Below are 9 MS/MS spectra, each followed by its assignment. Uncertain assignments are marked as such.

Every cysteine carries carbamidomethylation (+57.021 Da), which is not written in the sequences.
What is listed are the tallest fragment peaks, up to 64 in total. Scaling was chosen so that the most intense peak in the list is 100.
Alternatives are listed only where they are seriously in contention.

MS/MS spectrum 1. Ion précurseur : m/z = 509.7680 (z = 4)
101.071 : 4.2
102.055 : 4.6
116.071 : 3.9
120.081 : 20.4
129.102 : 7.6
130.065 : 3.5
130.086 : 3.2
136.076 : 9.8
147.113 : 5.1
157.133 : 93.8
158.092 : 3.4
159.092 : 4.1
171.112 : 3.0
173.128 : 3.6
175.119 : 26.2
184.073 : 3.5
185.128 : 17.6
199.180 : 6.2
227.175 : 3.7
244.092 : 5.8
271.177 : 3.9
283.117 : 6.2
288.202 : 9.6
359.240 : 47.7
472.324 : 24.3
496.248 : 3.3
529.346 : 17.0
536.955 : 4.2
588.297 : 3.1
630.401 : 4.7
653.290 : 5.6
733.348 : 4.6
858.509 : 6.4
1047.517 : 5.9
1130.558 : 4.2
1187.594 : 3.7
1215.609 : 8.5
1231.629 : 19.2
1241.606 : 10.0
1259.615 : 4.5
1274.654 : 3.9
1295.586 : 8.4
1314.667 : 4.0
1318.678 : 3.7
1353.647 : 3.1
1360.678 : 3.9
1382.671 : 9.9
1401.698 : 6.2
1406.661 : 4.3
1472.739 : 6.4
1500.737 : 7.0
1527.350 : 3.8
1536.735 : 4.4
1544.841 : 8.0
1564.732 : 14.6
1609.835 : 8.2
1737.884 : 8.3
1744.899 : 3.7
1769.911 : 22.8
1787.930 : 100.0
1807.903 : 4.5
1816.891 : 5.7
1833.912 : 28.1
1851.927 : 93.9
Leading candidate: AINEIIPLAQGTM(ox)TGLAIR + a calcium ion in place of two protons (+37.947 Da) (site open) - 80%; alternatively AINEIIP(ox)LAQGTMTGLAIR, carrying a calcium ion in place of two protons (+37.947 Da) at an undetermined site - 10%
Protein match: Matrilin-4 isoform X1 (matn4, A0AC58JRA4); Protein's organism: Danio rerio
Interpreted peaks under the best match:
- 1787.93: y17-CH4SO
- 1851.93: y17
- 157.13: a2
- 359.24: y3
- 1833.91: y17-H2O
- 175.12: y1
- 472.32: y4
- 185.13: b2
- 529.35: y5
- 1564.73: b15
- 288.20: y2
- 1737.88: y16
- 1500.74: b15-CH4SO
- 199.18: int II-CO
- 1536.74: a15
- 1406.66: b13
- 101.07: immonium Q
- 271.18: a3
- 227.18: int II
- 158.09: y1-NH3
- 171.11: int GL

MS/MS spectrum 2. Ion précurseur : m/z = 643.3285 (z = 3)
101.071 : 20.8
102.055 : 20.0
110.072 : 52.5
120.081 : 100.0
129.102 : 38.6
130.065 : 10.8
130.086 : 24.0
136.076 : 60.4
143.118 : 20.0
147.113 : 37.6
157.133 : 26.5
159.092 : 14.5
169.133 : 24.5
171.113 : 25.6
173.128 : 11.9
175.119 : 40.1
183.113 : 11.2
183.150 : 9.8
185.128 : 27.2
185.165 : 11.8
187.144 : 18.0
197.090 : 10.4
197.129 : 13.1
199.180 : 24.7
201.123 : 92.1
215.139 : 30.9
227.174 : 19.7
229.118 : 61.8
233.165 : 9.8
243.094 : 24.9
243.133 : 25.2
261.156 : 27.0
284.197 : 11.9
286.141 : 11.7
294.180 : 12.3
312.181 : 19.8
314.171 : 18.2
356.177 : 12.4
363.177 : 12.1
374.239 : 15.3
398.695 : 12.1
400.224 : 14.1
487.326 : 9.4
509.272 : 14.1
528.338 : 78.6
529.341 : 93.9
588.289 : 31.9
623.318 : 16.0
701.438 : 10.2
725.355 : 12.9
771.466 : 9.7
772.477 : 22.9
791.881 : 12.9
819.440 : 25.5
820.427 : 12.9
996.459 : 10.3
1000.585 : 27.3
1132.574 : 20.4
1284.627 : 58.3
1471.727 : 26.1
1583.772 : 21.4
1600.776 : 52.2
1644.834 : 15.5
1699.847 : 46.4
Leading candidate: DLVELQALIDAHFEHR with a sodium ion in place of a proton (+21.982 Da); the site is not settled - 90%
Protein match: Troponin T type 3b (Skeletal, fast) isoform X2 (tnnt3b, A0AB32TXX1); Protein's organism: Danio rerio
Interpreted peaks:
- 120.08: immonium F
- 201.12: a2
- 229.12: b2
- 110.07: immonium H
- 1600.78: y13
- 1699.85: y14
- 175.12: y1
- 588.29: y4
- 1471.73: y12
- 1583.77: y13-NH3
- 101.07: immonium Q
- 1132.57: b10
- 102.06: immonium E
- 312.18: y2
- 725.36: y5
- 791.88: y13-H2O^2
- 363.18: y5^2
- 398.70: y6^2

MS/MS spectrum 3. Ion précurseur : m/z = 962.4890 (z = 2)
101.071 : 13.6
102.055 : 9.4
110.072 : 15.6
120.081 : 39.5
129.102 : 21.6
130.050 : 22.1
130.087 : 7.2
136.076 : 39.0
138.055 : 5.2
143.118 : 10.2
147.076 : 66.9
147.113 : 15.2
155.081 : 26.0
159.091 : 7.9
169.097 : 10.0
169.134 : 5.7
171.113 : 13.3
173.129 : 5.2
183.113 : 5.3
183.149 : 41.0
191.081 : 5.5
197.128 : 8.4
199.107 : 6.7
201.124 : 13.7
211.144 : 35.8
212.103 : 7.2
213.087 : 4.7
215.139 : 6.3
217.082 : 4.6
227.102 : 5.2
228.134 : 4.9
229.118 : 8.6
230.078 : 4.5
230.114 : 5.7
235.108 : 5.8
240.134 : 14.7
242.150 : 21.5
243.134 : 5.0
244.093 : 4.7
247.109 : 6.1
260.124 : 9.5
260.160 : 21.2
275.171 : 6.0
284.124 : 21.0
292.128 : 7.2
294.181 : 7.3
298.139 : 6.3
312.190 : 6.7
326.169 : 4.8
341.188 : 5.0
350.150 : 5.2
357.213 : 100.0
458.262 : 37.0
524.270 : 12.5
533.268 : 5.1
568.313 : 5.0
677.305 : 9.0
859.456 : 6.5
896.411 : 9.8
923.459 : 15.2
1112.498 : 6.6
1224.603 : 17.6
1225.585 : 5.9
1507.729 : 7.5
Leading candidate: GSLQYEFASEILQTPLQ - 85%
Interpreted peaks:
- 357.21: y3
- 147.08: y1
- 183.15: int PL-CO
- 120.08: immonium F
- 136.08: immonium Y
- 458.26: y4
- 211.14: int PL
- 130.05: y1-NH3
- 242.15: y2-H2O
- 260.16: y2
- 240.13: b3-H2O
- 201.12: int SL
- 101.07: immonium Q
- 171.11: int TP-CO
- 896.41: b8
- 102.06: immonium E
- 294.18: int TPL-H2O
- 292.13: int QY
- 212.10: int QT-H2O
- 199.11: int TP
- 312.19: int TPL
- 1112.50: b10
- 1225.59: b11
- 230.11: int QT
- 183.11: int SL-H2O
- 173.13: int SL-CO
- 568.31: y5-H2O
- 243.13: y2-NH3
- 217.08: int SE

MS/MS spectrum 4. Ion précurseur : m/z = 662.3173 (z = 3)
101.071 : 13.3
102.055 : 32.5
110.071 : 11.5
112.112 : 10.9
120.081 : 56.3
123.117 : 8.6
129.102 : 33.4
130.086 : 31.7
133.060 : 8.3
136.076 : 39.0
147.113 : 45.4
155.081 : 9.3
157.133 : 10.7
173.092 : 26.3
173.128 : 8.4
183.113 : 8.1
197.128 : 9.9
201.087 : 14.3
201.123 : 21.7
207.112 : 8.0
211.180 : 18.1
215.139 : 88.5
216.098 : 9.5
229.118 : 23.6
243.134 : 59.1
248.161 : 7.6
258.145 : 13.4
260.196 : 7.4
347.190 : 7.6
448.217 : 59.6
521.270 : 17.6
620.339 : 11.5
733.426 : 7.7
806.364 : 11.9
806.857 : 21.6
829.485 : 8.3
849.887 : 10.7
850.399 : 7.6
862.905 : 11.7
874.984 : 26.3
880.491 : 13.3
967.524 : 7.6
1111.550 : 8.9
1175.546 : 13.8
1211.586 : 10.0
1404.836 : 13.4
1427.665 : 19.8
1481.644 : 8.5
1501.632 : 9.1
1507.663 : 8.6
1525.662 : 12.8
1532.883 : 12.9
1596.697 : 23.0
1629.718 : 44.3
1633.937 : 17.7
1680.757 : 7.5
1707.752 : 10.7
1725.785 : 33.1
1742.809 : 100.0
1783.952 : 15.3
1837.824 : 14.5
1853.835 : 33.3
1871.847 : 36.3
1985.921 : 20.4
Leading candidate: LELSDNNISGTLETLAEK + a calcium ion in place of two protons (+37.947 Da) (site open) - 40%
Interpreted peaks:
- 1742.81: y16
- 215.14: a2
- 243.13: b2
- 147.11: y1
- 1629.72: y15
- 1871.85: y17
- 129.10: y1-H2O
- 1853.84: y17-H2O
- 1725.79: y16-NH3
- 102.06: immonium E
- 130.09: y1-NH3
- 173.09: int AE-CO
- 201.12: int LS
- 806.86: y15-NH3^2
- 1427.67: y13
- 201.09: int AE
- 258.15: y2-H2O
- 1525.66: b14
- 806.36: y15-H2O^2
- 862.91: y16-H2O^2
- 1507.66: b14-H2O
- 173.13: int LS-CO
- 183.11: int LS-H2O
- 347.19: y3

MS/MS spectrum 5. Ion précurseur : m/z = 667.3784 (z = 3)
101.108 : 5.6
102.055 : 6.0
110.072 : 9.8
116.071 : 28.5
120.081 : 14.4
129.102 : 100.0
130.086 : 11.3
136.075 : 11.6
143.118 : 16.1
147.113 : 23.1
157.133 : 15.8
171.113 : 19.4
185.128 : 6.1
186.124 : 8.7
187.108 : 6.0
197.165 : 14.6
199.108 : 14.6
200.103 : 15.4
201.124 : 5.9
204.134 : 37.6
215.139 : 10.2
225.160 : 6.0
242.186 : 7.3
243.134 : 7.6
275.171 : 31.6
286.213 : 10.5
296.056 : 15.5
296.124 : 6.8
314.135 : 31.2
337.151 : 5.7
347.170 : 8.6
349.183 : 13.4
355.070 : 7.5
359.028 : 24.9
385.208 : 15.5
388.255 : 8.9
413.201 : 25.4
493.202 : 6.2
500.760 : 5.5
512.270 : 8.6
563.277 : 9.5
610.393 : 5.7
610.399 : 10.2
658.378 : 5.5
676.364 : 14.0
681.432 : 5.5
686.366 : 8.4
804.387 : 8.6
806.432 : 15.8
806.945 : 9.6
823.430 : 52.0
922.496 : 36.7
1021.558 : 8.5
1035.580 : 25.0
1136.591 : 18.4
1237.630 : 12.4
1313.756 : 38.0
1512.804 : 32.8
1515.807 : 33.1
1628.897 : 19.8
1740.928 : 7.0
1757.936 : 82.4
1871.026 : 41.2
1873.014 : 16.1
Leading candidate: KLELSDNRISGGLEVLAGK picked at isotope +1 - 99%
Protein match: Acidic leucine-rich nuclear phosphoprotein 32 family member A (anp32a, Q7ZUP0); Protein's organism: Danio rerio
Interpreted peaks:
- 129.10: y1-H2O
- 1757.94: y17
- 1871.03: y18
- 1313.76: y13
- 204.13: y2
- 1515.81: y15
- 1512.80: b14
- 275.17: y3
- 147.11: y1
- 1628.90: y16
- 806.43: b15^2
- 130.09: y1-NH3
- 388.26: y4
- 186.12: y2-H2O
- 686.37: b6
- 242.19: b2
- 187.11: y2-NH3
- 225.16: b2-NH3
- 102.06: immonium E
- 101.11: a1
- 658.38: a6

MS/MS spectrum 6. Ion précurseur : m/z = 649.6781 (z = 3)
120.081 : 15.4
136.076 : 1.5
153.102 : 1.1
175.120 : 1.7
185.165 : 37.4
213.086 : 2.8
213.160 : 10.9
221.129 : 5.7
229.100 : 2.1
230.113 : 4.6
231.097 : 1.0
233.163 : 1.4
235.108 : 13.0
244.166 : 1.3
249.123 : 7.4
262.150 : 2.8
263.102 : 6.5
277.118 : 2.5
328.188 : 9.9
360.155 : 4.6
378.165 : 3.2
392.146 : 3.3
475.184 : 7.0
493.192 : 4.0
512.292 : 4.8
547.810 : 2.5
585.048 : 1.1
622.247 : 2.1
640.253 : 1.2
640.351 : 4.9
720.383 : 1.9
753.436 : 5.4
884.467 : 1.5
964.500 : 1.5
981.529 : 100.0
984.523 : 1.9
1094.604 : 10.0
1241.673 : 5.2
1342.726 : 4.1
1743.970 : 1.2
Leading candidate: LVDFETFLPMLQHISR picked at isotope +1 - 99%
Protein match: Myosin light chain 3, skeletal muscle isoform-like (LOC141385692, A0AC58JMT9); Protein's organism: Danio rerio
Interpreted peaks:
- 981.53: y8
- 185.17: a2
- 120.08: immonium F
- 235.11: int DF-CO
- 213.16: b2
- 1094.60: y9
- 328.19: b3
- 249.12: int TF
- 263.10: int DF
- 221.13: int TF-CO
- 753.44: y6
- 1241.67: y10
- 640.35: y5
- 512.29: y4
- 360.16: int FET-H2O
- 1342.73: y11
- 493.19: int DFET
- 392.15: int DFE
- 378.17: int FET
- 213.09: int ET-H2O
- 262.15: y2
- 277.12: int FE
- 547.81: y9^2
- 229.10: int PM
- 720.38: int PMLQHI
- 175.12: y1
- 884.47: y7
- 964.50: y8-NH3
- 231.10: int ET

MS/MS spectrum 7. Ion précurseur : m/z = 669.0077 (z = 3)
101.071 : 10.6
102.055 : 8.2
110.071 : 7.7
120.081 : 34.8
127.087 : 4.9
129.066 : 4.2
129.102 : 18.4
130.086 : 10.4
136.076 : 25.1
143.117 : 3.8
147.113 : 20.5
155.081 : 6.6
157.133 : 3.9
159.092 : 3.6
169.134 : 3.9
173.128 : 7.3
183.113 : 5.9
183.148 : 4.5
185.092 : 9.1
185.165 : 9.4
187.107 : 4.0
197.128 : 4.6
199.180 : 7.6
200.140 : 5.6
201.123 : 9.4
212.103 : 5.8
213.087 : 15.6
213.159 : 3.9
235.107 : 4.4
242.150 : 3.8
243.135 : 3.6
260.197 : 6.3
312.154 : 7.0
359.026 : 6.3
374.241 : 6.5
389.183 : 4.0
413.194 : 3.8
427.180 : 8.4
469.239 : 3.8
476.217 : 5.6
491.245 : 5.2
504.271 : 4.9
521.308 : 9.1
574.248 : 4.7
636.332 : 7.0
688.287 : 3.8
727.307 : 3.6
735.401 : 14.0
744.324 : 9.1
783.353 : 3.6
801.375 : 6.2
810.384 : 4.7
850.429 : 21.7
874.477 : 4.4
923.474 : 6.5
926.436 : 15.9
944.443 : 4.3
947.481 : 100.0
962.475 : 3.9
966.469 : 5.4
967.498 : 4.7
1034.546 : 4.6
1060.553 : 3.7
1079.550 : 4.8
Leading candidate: GPSFSGPNISLPDVDFNLK picked at isotope +1 - 99%
Protein match: AHNAK nucleoprotein (ahnak, F1QZ50); Protein's organism: Danio rerio
Interpreted peaks:
- 947.48: y8
- 120.08: immonium F
- 850.43: y7
- 147.11: y1
- 129.10: y1-H2O
- 926.44: b10-H2O
- 213.09: int PD
- 735.40: y6
- 130.09: y1-NH3
- 201.12: int IS
- 185.09: int PS
- 744.32: b8
- 521.31: y4
- 427.18: int PDVD
- 173.13: int IS-CO
- 312.15: int PDV
- 636.33: y5
- 155.08: b2
- 374.24: y3
- 260.20: y2
- 183.11: int IS-H2O
- 212.10: int PN
- 476.22: b5
- 127.09: a2
- 574.25: int PDVDF
- 235.11: int SF
- 944.44: b10
- 389.18: b4
- 1060.55: y9
- 727.31: b8-NH3

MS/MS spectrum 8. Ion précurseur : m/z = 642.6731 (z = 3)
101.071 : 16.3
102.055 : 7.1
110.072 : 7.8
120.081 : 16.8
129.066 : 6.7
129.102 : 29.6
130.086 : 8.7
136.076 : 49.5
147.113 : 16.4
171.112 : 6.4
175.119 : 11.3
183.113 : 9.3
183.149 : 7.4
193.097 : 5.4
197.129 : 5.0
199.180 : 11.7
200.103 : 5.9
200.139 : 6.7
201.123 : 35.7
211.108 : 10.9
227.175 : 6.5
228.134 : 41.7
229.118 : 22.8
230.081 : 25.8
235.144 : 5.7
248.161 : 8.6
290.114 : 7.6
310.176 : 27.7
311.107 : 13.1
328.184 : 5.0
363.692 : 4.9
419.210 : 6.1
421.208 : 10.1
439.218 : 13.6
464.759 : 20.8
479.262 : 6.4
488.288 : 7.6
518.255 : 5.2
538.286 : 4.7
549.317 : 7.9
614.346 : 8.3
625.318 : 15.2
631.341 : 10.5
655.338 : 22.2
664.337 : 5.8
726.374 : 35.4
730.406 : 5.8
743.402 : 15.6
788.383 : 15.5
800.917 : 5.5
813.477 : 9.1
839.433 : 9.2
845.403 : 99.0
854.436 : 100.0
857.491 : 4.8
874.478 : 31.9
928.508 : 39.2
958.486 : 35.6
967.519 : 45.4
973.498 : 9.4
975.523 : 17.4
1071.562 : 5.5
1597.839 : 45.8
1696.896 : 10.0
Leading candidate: KPLSDGGAQILGYSVEYK picked at isotope +1 - 99%
Protein match: Titin isoform X1 (ttn.1, A0AC58GHJ4); Protein's organism: Danio rerio
Interpreted peaks:
- 854.44: b9
- 845.40: y7
- 136.08: immonium Y
- 967.52: b10
- 201.12: int LS
- 958.49: y8
- 726.37: b8
- 129.10: y1-H2O
- 310.18: y2
- 229.12: int VE
- 655.34: b7
- 147.11: y1
- 101.07: immonium Q
- 788.38: y6
- 625.32: y5
- 439.22: y3
- 199.18: int IL-CO
- 211.11: y3-H2O^2
- 421.21: y3-H2O
- 183.11: int LS-H2O
- 130.09: y1-NH3
- 102.06: immonium E
- 129.07: int GA
- 227.18: int IL
- 171.11: int LG
- 419.21: b9-NH3^2
- 200.10: int AQ
- 1071.56: y9
- 363.69: b8^2
- 538.29: y4

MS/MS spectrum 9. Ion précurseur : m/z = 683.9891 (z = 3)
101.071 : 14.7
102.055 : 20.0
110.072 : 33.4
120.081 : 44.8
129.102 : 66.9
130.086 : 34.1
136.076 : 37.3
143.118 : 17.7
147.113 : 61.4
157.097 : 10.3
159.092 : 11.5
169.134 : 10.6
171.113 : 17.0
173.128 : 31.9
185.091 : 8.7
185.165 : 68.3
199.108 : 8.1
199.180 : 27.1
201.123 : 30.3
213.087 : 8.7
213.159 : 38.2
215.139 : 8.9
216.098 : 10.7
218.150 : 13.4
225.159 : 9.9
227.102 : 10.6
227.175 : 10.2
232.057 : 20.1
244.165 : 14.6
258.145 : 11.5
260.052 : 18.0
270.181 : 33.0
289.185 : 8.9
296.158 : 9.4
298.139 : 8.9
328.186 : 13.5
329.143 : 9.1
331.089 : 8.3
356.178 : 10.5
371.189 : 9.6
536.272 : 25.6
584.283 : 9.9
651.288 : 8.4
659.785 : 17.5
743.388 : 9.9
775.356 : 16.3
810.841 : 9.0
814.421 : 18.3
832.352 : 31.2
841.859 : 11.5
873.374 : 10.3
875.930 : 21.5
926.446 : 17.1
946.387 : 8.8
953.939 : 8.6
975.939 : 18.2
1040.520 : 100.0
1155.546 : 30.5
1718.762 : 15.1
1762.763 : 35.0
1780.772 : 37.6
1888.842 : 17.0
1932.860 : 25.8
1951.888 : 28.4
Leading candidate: VGIVFTDGRSQDYIGDAAK and a calcium ion in place of two protons (+37.947 Da), position not fixed by the fragments - 40%
Interpreted peaks:
- 129.10: a2
- 147.11: y1
- 120.08: immonium F
- 1780.77: y16
- 136.08: immonium Y
- 1762.76: y16-H2O
- 130.09: y1-NH3
- 270.18: b3
- 832.35: y15-H2O^2
- 201.12: y2-NH3
- 1932.86: y18-H2O
- 975.94: y18^2
- 659.79: y12^2
- 101.07: immonium Q
- 218.15: y2
- 157.10: b2
- 289.19: y3

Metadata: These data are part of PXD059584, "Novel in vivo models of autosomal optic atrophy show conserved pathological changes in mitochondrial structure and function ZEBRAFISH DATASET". Sample from Danio rerio. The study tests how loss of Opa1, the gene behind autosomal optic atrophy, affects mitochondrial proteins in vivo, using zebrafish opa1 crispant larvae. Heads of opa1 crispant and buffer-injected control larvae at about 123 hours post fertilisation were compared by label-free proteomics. The enzyme used for digestion was trypsin. Instrument = Q Exactive. Processing: isotope clusters collapsed and converted to charge 1; other peaks left as measured.